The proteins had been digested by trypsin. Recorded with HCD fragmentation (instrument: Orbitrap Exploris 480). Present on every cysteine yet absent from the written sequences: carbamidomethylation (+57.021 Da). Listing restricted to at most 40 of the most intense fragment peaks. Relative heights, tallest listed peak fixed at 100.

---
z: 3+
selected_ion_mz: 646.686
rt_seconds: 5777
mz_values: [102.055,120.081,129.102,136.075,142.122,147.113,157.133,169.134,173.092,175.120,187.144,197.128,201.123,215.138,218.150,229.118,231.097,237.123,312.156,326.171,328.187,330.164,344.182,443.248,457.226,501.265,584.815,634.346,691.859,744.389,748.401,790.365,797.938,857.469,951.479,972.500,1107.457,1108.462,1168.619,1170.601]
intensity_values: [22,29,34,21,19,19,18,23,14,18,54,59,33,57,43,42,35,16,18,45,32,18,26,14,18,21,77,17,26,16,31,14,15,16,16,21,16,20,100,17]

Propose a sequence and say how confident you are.
LTEVLDVPVDIKDAPDAK
Posterior probability: 0.99

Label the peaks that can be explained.
y11+ at 1168.619; y11++ at 584.815; b2-H2O+ at 197.128; b2+ at 215.138; a2+ at 187.144; b3-H2O+ at 326.171; y2+ at 218.150; int EV at 229.118; int TE at 231.097; y1-H2O+ at 129.102; y2-NH3+ at 201.123; int VLD at 328.187; y14++ at 748.401; b3+ at 344.182; y13++ at 691.859; immonium E at 102.055; y9+ at 972.500; y5+ at 501.265; y1+ at 147.113; int DVP at 312.156; int EVLD at 457.226; int TEV at 330.164; y12++ at 634.346; y7+ at 744.389; y8+ at 857.469; y15++ at 797.938; b4+ at 443.248

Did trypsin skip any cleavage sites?
1, on the C-terminal side of K12.

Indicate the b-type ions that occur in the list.
b2, b3 and b4.